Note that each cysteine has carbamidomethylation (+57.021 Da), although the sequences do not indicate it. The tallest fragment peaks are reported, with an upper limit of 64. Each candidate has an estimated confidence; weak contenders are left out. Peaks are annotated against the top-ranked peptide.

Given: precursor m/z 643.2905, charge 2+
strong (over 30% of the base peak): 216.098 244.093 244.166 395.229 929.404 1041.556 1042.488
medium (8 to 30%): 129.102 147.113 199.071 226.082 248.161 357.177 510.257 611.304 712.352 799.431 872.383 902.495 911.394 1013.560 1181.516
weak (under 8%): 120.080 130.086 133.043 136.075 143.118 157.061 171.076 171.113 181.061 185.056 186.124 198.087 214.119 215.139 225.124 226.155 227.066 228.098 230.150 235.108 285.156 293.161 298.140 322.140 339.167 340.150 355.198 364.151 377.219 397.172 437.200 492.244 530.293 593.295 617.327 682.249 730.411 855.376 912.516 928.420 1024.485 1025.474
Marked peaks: 147.113 [y1] | 248.161 [y2] | 395.229 [y3] | 510.257 [y4] | 611.304 [y5] | 712.352 [y6] | 872.383 [y7] | 929.404 [y8] | 1042.488 [y9] | 244.093 [b2] | 357.177 [b3] | 129.102 [y1-18] | 130.086 [y1-17] | 230.150 [y2-18] | 377.219 [y3-18] | 492.244 [y4-18] | 593.295 [y5-18] | 911.394 [y8-18] | 1024.485 [y9-18] | 226.082 [b2-18] | 227.066 [b2-17] | 339.167 [b3-18] | 340.150 [b3-17] | 397.172 [b4-17] | 216.098 [a2] | 143.118 [int. LG-28] | 171.113 [int. LG] | 364.151 [int. TN(+0.98)F] | 120.080 [imm(F)] | 133.043 [imm(C(cam))]
Matches:
- NELGCTTN(+0.98)FTK	confident, 99%
Monoisotopic mass: 1284.5656 Da | Precursor mass error: +0.6 ppm | Explained intensity: 69% | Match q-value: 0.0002

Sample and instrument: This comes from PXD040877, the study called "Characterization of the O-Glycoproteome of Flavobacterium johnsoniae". The sample was prepared from Flavobacterium johnsoniae UW101. Recorded for this sample: strain: UW101; extract: SDS-PAGE gel bands, trypsin digest. The proteins were cleaved with trypsin. Mass spectrometer used: Orbitrap Fusion Lumos.